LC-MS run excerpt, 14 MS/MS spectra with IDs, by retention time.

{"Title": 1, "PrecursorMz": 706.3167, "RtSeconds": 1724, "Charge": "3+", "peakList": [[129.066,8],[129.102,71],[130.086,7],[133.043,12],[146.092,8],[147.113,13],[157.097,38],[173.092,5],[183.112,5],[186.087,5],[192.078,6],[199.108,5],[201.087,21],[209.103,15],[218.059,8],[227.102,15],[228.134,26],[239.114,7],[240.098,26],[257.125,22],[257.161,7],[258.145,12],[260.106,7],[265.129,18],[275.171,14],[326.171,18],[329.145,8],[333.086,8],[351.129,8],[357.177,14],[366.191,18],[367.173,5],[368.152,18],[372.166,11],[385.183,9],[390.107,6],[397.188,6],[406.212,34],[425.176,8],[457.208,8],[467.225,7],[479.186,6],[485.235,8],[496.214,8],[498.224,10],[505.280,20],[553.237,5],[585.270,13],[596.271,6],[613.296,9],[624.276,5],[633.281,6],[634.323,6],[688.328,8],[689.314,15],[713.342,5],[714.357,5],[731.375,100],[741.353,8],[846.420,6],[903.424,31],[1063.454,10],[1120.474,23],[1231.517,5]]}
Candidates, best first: {"GVAEQQQQQGC(cam)GDPEVMQK": 0.99}
Elemental formula: C84H137N27O33S2
Source protein: Multimerin-1 (MMRN1, Q13201)
Species: Homo sapiens
Fragment matches: a2 at 129.102 | y1-NH3 at 130.086 | Imm-C(cam) at 133.043 | y1 at 147.113 | b2 at 157.097 | int(AE-CO) at 173.092 | int(QG) at 186.087 | int(PE-CO) at 199.108 | int(AE) at 201.087 | int(GC(cam)) at 218.059 | int(PE) at 227.102 | b3 at 228.134 | int(QQ) at 257.125 | y2-H2O at 257.161 | y2-NH3 at 258.145 | int(MQ) at 260.106 | y2 at 275.171 | int(PEV) at 326.171 | int(AEQ) at 329.145 | int(C(cam)GD) at 333.086 | b4 at 357.177 | y6^2 at 366.191 | int(QQQ) at 385.183 | int(GC(cam)GD) at 390.107 | y3 at 406.212 | int(AEQQ) at 457.208 | b5-H2O at 467.225 | b5 at 485.235 | y4 at 505.280 | int(PEVMQ) at 585.270 | b6-NH3 at 596.271 | b6 at 613.296 | y5 at 634.323 | y6 at 731.375 | b7 at 741.353 | y8 at 903.424 | y9 at 1063.454 | y10 at 1120.474 | y11-NH3 at 1231.517

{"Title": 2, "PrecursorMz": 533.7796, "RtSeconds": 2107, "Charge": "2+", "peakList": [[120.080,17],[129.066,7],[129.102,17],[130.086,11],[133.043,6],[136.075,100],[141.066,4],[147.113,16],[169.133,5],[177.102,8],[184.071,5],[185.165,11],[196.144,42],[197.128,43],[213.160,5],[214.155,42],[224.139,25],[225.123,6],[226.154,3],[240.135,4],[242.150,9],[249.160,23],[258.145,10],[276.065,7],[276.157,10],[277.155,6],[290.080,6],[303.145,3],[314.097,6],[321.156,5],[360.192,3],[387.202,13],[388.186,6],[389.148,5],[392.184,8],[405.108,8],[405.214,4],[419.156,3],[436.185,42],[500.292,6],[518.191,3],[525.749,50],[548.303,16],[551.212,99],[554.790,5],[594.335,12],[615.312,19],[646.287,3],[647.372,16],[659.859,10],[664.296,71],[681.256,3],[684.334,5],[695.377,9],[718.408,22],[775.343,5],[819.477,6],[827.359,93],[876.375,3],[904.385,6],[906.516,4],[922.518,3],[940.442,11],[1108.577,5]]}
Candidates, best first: {"GSGFAVSSAGVK": 0.90}
Elemental formula: C46H75N13O16
Source protein: Fibrocystin-L (PKHD1L1, Q86WI1)
Species: Homo sapiens
Fragment matches: Imm-F at 120.080 | y1-H2O at 129.102 | y1-NH3 at 130.086 | y1 at 147.113 | b3-H2O at 184.071 | y6 at 548.303 | y7 at 647.372 | y8 at 718.408

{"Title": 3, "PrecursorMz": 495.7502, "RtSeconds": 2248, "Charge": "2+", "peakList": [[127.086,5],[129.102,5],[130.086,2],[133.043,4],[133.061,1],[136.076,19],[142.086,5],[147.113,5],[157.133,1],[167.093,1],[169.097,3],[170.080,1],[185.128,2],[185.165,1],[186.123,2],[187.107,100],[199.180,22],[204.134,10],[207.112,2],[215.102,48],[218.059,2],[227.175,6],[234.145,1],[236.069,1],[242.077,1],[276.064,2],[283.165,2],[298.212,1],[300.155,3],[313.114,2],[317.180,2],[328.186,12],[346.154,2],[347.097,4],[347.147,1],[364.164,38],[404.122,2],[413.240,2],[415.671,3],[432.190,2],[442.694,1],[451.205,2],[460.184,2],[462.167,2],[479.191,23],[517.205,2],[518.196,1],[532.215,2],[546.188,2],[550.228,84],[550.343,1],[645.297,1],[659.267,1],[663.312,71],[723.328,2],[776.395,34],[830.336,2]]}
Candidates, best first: {"DVIIADC(cam)GK": 0.99}
Elemental formula: C41H71N11O15S
Source protein: Peptidyl-prolyl cis-trans isomerase B (PPIB, P23284)
Species: Homo sapiens
Fragment matches: y1-H2O at 129.102 | y1-NH3 at 130.086 | Imm-C(cam) at 133.043 | y1 at 147.113 | int(IA-CO) at 157.133 | int(IA) at 185.128 | y2-H2O at 186.123 | a2 at 187.107 | int(II-CO) at 199.180 | y2 at 204.134 | b2 at 215.102 | int(C(cam)G) at 218.059 | int(II) at 227.175 | int(DC(cam)) at 276.064 | int(IIA) at 298.212 | int(IAD) at 300.155 | b3 at 328.186 | y3-H2O at 346.154 | y3 at 364.164 | int(ADC(cam)G) at 404.122 | int(IIAD) at 413.240 | int(IADC(cam)) at 460.184 | y4-NH3 at 462.167 | y4 at 479.191 | y5-H2O at 532.215 | y5 at 550.228 | y6-H2O at 645.297 | y6 at 663.312 | y7 at 776.395

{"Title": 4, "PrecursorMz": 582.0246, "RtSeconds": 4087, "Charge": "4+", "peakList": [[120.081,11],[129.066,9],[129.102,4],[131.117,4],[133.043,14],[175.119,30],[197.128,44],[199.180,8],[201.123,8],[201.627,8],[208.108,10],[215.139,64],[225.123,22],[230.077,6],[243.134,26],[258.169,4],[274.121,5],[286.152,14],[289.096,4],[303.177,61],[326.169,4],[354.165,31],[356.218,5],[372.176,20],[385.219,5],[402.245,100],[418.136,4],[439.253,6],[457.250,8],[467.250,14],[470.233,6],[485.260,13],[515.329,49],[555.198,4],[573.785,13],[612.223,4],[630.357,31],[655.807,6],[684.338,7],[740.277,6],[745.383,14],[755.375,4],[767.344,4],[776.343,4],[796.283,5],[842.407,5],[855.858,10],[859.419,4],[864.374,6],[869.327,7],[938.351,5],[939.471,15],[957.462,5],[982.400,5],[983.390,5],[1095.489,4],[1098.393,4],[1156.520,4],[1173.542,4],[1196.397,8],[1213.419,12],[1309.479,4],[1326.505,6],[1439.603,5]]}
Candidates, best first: {"EIELLC(cam)QEHGQENDDLVQR": 0.99}
Elemental formula: C95H153N29O37S
Source protein: Microtubule-associated protein RP/EB family member 2 (MAPRE2, Q15555)
Species: Homo sapiens
Fragment matches: Imm-C(cam) at 133.043 | y1 at 175.119 | y3^2 at 201.627 | a2 at 215.139 | b2-H2O at 225.123 | int(ND) at 230.077 | b2 at 243.134 | y4^2 at 258.169 | int(LC(cam)) at 274.121 | y2-NH3 at 286.152 | int(C(cam)Q) at 289.096 | y2 at 303.177 | b3-H2O at 354.165 | int(IEL) at 356.218 | b3 at 372.176 | y3-NH3 at 385.219 | y3 at 402.245 | int(C(cam)QE) at 418.136 | b4-H2O at 467.250 | b4 at 485.260 | y4 at 515.329 | int(C(cam)QEH) at 555.198 | y5 at 630.357 | y11^2 at 655.807 | y6 at 745.383 | y7-NH3 at 842.407 | y14-NH3^2 at 855.858 | y7 at 859.419 | y14^2 at 864.374 | y10-NH3 at 1156.520 | y10 at 1173.542

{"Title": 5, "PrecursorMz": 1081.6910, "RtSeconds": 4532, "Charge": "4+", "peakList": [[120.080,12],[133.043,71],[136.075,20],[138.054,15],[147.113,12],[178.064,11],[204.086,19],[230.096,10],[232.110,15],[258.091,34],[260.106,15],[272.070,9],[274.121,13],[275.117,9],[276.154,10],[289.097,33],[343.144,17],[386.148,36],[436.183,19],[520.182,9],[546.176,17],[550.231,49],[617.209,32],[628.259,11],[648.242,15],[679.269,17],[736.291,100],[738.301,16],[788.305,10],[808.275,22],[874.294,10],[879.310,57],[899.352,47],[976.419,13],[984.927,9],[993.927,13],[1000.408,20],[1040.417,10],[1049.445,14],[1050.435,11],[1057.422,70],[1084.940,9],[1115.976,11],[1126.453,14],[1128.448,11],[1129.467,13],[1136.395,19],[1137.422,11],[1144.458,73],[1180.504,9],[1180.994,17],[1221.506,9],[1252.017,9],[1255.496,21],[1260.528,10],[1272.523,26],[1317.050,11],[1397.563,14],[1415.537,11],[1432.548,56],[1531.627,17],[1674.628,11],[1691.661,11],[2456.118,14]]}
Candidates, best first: {"FDPC(cam)QC(cam)APC(cam)PNNGRPTLSGTEC(cam)LC(cam)VC(cam)QSGTYGENC(cam)EK": 0.99}
Elemental formula: C172H267N53O64S7
Source protein: Complement component C6 (C6, P13671)
Species: Homo sapiens
Fragment matches: Imm-F at 120.080 | Imm-C(cam) at 133.043 | Imm-Y at 136.075 | y1 at 147.113 | int(PC(cam)-CO) at 230.096 | int(C(cam)V-CO) at 232.110 | int(PC(cam)) at 258.091 | int(C(cam)V) at 260.106 | int(C(cam)L) at 274.121 | y2 at 276.154 | int(C(cam)Q) at 289.097 | int(PC(cam)Q) at 386.148 | y3 at 436.183 | b4 at 520.182 | int(PC(cam)QC(cam)) at 546.176 | y4 at 550.231 | y11-NH3^2 at 628.259 | b5 at 648.242 | y5 at 679.269 | y6 at 736.291 | b6 at 808.275 | b7 at 879.310 | y7 at 899.352 | b17-NH3^2 at 984.927 | y8 at 1000.408 | y9-NH3 at 1040.417 | y9 at 1057.422 | b20^2 at 1115.976 | y19^2 at 1126.453 | b9 at 1136.395 | y10 at 1144.458 | b21^2 at 1180.504 | b22-NH3^2 at 1252.017 | y11-NH3 at 1255.496 | b22^2 at 1260.528 | y11 at 1272.523 | b23^2 at 1317.050 | y12-NH3 at 1415.537 | y12 at 1432.548 | y13 at 1531.627 | b14 at 1674.628 | y14 at 1691.661

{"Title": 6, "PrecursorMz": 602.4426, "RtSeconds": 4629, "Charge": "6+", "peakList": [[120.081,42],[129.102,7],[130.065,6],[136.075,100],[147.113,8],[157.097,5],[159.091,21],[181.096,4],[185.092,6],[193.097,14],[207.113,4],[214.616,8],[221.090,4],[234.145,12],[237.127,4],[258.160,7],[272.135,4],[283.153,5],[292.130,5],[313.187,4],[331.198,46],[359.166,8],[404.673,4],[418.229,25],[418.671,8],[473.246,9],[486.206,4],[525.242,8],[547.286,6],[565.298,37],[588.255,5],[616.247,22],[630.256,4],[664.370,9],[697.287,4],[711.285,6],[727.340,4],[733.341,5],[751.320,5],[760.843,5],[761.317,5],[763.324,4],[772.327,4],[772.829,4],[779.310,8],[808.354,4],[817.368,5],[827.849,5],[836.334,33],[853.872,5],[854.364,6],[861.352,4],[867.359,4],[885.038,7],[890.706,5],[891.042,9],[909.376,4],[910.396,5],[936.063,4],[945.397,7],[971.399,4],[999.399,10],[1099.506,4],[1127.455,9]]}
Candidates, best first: {"DRSPC(cam)YGYQWVSEEHEEAHHTAYLVFSPSK": 0.99}
Elemental formula: C161H225N43O51S
Source protein: Alpha-2-macroglobulin (A2M, P01023)
Species: Homo sapiens
Fragment matches: Imm-F at 120.081 | y1-H2O at 129.102 | Imm-Y at 136.075 | y1 at 147.113 | y3-H2O^2 at 157.097 | Imm-W at 159.091 | int(SP) at 185.092 | int(YG-CO) at 193.097 | int(YG) at 221.090 | y2 at 234.145 | b2 at 272.135 | y5^2 at 283.153 | int(YQ) at 292.130 | y3-H2O at 313.187 | y3 at 331.198 | b3 at 359.166 | y4 at 418.229 | b7^2 at 418.671 | y5-H2O at 547.286 | y5 at 565.298 | a5 at 588.255 | b5 at 616.247 | y6 at 664.370 | y19^3 at 733.341 | a6 at 751.320 | b6 at 779.310 | b7 at 836.334 | b22^3 at 890.706 | b22^3 13C at 891.042 | a8 at 971.399 | b8 at 999.399 | y19^2 at 1099.506 | b9 at 1127.455

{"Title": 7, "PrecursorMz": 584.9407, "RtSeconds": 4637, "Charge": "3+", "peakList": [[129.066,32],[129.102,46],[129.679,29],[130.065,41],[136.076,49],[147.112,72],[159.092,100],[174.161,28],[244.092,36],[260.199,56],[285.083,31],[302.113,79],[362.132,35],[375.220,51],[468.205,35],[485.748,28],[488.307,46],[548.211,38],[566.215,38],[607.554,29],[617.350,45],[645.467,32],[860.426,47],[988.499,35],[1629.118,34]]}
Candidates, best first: {"WDYTAQQDQELDIK": 0.99}
Elemental formula: C77H113N19O28
Source protein: Cytoplasmic protein NCK2 (NCK2, O43639)
Species: Homo sapiens
Fragment matches: y1-H2O at 129.102 | Imm-Y at 136.076 | y1 at 147.112 | Imm-W at 159.092 | int(QD) at 244.092 | y2 at 260.199 | b2 at 302.113 | y3 at 375.220 | y8-H2O^2 at 485.748 | y4 at 488.307 | b4-H2O at 548.211 | b4 at 566.215 | y5 at 617.350 | y7 at 860.426 | y8 at 988.499

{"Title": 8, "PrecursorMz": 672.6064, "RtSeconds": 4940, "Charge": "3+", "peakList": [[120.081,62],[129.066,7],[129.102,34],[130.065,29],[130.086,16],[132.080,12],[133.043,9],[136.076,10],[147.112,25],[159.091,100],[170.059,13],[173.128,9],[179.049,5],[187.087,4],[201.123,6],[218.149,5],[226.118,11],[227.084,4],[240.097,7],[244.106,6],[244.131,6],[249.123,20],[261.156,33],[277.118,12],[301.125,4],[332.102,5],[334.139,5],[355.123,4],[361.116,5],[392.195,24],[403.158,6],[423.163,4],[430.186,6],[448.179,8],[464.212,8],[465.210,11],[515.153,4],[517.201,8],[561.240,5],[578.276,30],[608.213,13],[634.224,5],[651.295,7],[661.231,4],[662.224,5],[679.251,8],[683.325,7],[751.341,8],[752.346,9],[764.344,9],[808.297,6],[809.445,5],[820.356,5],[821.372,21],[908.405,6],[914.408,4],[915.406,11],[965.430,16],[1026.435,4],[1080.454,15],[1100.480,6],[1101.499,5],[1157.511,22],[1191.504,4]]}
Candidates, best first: {"FEGNC(cam)AEQDGSGWWMNK": 0.99}
Elemental formula: C86H118N24O29S2
Source protein: Fibrinogen gamma chain (FGG, P02679)
Species: Homo sapiens
Fragment matches: Imm-F at 120.081 | y1-H2O at 129.102 | y1-NH3 at 130.086 | Imm-C(cam) at 133.043 | y1 at 147.112 | Imm-W at 159.091 | int(GW) at 244.106 | y2-NH3 at 244.131 | a2 at 249.123 | y2 at 261.156 | b2 at 277.118 | int(GNC(cam)) at 332.102 | b3 at 334.139 | int(C(cam)AE) at 361.116 | y3 at 392.195 | int(GWW) at 430.186 | b4 at 448.179 | y4 at 578.276 | b5 at 608.213 | b6-NH3 at 662.224 | b6 at 679.251 | b7 at 808.297 | y6 at 821.372 | y7 at 908.405 | y8 at 965.430 | y9 at 1080.454

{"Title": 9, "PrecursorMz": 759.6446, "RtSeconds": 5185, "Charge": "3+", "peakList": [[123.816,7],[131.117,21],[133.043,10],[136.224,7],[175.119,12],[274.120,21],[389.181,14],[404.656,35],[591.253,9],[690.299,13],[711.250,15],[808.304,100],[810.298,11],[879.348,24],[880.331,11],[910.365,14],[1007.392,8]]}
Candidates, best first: {"LC(cam)PDGFYGLSC(cam)QAPC(cam)TC(cam)DR": 0.90}
Elemental formula: C93H141N27O32S4
Source protein: Platelet endothelial aggregation receptor 1 (PEAR1, Q5VY43)
Species: Homo sapiens
Fragment matches: Imm-C(cam) at 133.043 | y1 at 175.119 | b2 at 274.120 | y6^2 at 404.656 | b6 at 690.299 | y5 at 711.250 | y6 at 808.304 | y7 at 879.348 | b8 at 910.365 | y8 at 1007.392

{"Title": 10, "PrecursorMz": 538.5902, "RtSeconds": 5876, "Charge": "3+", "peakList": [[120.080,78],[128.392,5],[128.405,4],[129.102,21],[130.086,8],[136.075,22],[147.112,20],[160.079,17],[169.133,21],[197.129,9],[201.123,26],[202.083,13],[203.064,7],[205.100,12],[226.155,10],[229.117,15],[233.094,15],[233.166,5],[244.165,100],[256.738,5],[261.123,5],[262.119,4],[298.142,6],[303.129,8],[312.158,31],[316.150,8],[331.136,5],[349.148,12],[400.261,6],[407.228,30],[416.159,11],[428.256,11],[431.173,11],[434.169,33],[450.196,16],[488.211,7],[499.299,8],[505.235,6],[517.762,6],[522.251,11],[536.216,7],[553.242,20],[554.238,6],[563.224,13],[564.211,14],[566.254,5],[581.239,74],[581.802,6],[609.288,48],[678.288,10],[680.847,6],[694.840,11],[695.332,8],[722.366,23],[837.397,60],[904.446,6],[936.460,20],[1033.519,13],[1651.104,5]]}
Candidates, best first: {"MTSNFPVDLSDYPK": 0.99}
Elemental formula: C72H108N16O24S
Source protein: Apolipoprotein B-100 (APOB, P04114)
Species: Homo sapiens
Fragment matches: Imm-F at 120.080 | y1-H2O at 129.102 | y1-NH3 at 130.086 | Imm-Y at 136.075 | y1 at 147.112 | int(PV-CO) at 169.133 | int(PV) at 197.129 | int(LS) at 201.123 | int(SN) at 202.083 | int(SD) at 203.064 | a2 at 205.100 | y2-H2O at 226.155 | int(DL) at 229.117 | b2 at 233.094 | y2 at 244.165 | int(YP) at 261.123 | int(NF) at 262.119 | int(TSN) at 303.129 | int(DLS) at 316.150 | int(SNF) at 349.148 | y3 at 407.228 | b4-H2O at 416.159 | int(DLSD) at 431.173 | b4 at 434.169 | int(TSNF) at 450.196 | y4-NH3 at 505.235 | y4 at 522.251 | a5 at 553.242 | b5-H2O at 563.224 | b5-NH3 at 564.211 | b5 at 581.239 | y5 at 609.288 | b6 at 678.288 | y6 at 722.366 | y7 at 837.397 | y8 at 936.460 | y9 at 1033.519

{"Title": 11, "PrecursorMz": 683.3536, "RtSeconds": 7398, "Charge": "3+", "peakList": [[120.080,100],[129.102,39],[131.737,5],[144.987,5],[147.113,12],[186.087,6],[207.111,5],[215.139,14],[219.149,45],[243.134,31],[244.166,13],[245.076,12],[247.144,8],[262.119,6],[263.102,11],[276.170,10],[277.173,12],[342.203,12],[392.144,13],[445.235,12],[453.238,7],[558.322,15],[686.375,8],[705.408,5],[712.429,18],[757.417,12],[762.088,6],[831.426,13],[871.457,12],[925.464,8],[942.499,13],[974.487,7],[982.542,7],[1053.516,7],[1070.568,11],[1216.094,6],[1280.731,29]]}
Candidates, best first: {"LEVLNFDFQANAQLSNPK": 0.99}
Elemental formula: C92H142N24O29
Source protein: Apolipoprotein B-100 (APOB, P04114)
Species: Homo sapiens
Fragment matches: Imm-F at 120.080 | y1-H2O at 129.102 | y1 at 147.113 | int(AN) at 186.087 | a2 at 215.139 | b2 at 243.134 | y2 at 244.166 | int(NF) at 262.119 | int(FD) at 263.102 | b3 at 342.203 | y4 at 445.235 | y5 at 558.322 | y6 at 686.375 | y7 at 757.417 | b7 at 831.426 | y8 at 871.457 | y9-NH3 at 925.464 | y9 at 942.499 | y10-NH3 at 1053.516 | y10 at 1070.568

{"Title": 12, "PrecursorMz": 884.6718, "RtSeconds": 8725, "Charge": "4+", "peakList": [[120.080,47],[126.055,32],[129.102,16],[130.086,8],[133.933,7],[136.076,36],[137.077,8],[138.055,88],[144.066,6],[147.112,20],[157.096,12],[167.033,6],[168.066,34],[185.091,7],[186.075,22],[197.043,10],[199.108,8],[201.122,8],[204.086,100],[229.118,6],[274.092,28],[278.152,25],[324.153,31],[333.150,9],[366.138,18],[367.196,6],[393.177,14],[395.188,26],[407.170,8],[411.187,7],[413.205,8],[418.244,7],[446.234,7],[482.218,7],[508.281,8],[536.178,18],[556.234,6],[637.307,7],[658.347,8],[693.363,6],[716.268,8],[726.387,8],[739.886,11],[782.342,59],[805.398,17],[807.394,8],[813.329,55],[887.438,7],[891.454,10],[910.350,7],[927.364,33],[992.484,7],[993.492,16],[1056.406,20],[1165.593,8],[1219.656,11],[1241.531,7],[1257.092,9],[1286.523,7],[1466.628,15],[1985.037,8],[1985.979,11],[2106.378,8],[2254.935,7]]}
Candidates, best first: {"IGFGAFVDKPVSPYMYISPPEALENPC(cam)YDMK": 0.99}
Elemental formula: C163H239N35O47S3
Source protein: Integrin beta-3 (ITGB3, P05106)
Species: Homo sapiens
Fragment matches: Imm-F at 120.080 | y1-H2O at 129.102 | y1-NH3 at 130.086 | Imm-Y at 136.076 | Imm-Y 13C at 137.077 | y1 at 147.112 | y2 at 278.152 | int(PPE) at 324.153 | y3 at 393.177 | int(PPEA) at 395.188 | y6^2 at 407.170 | int(SPPE) at 411.187 | a5 at 418.244 | b5 at 446.234 | int(PC(cam)YD) at 536.178 | y4 at 556.234 | b13^2 at 658.347 | y5 at 716.268 | b14^2 at 739.886 | y13^2 at 782.342 | b15^2 at 805.398 | b8 at 807.394 | y6 at 813.329 | y7-NH3 at 910.350 | y7 at 927.364 | y8 at 1056.406 | y12 at 1466.628

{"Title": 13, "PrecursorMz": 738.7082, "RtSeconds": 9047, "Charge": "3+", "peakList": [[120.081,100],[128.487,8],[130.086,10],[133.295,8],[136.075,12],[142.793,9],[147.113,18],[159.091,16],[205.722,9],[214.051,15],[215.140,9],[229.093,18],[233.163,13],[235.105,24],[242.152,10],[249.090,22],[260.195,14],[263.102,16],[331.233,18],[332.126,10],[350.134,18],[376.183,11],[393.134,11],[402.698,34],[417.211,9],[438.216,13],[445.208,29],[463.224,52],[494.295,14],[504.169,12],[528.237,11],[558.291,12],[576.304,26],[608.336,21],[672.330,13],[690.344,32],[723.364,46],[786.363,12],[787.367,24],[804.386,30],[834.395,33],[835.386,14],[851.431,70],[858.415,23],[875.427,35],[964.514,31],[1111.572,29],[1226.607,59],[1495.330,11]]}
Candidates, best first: {"TM(ox)TIINNAIDFIQDNYALK": 0.99}
Elemental formula: C98H156N24O32S
Source protein: Multimerin-1 (MMRN1, Q13201)
Species: Homo sapiens
Fragment matches: Imm-F at 120.081 | y1-NH3 at 130.086 | Imm-Y at 136.075 | y1 at 147.113 | int(TI) at 215.140 | int(NN) at 229.093 | int(YA) at 235.105 | b2 at 249.090 | y2 at 260.195 | int(DF) at 263.102 | y3 at 331.233 | b3-H2O at 332.126 | b3 at 350.134 | int(IDF) at 376.183 | y7-H2O^2 at 417.211 | b4-H2O at 445.208 | b4 at 463.224 | y4 at 494.295 | b5-H2O at 558.291 | b5 at 576.304 | y5 at 608.336 | b6-H2O at 672.330 | b6 at 690.344 | y6 at 723.364 | b7-NH3 at 787.367 | b7 at 804.386 | y7-NH3 at 834.395 | y7 at 851.431 | b8-NH3 at 858.415 | b8 at 875.427 | y8 at 964.514 | y9 at 1111.572 | y10 at 1226.607

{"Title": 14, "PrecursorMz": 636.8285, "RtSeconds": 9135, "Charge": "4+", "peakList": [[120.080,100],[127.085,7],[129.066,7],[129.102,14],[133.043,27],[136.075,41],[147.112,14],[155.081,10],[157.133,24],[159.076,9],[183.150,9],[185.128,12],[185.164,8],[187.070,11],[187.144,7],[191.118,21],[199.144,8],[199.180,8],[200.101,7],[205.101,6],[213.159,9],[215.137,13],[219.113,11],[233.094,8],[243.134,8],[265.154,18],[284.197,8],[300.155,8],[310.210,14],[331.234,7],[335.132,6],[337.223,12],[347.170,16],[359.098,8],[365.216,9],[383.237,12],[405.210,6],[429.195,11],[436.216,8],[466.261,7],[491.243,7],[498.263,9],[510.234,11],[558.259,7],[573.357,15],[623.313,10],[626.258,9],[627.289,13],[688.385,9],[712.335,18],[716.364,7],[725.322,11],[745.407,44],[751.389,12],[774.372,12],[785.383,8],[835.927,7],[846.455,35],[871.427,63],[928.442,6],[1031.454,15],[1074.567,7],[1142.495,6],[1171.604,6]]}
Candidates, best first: {"LTLVC(cam)ESAPGPITMDLTGDLEALK": 0.90}
Elemental formula: C110H186N26O38S2
Source protein: Rho GDP-dissociation inhibitor 2 (ARHGDIB, P52566)
Species: Homo sapiens
Fragment matches: y1-H2O at 129.102 | Imm-C(cam) at 133.043 | y1 at 147.112 | a2 at 187.144 | b2 at 215.137 | b3-H2O at 310.210 | y3 at 331.234 | int(PGPI) at 365.216 | int(DLEA) at 429.195 | int(PITMD) at 558.259 | y5 at 573.357 | y6 at 688.385 | b6 at 716.364 | y7 at 745.407 | b7-H2O at 785.383 | y16^2 at 835.927 | y8 at 846.455 | y10 at 1074.567

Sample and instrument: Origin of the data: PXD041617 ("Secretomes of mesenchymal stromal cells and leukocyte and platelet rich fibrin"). Sample source (organism): Homo sapiens. The study compares the secreted proteome of human bone marrow mesenchymal stromal cells with that of leukocyte- and platelet-rich fibrin, an established growth-factor therapy, in the context of wound healing and regeneration. Conditioned media from three donors per group were analysed by label-free quantitative proteomics, with an additional pooled sample per group. The sample: material: L-PRF conditioned medium; extract: conditioned medium, 3 kDa ultrafiltration. Enzyme used for proteolysis: trypsin. Spectra from LTQ Orbitrap Elite, fragmentation method HCD.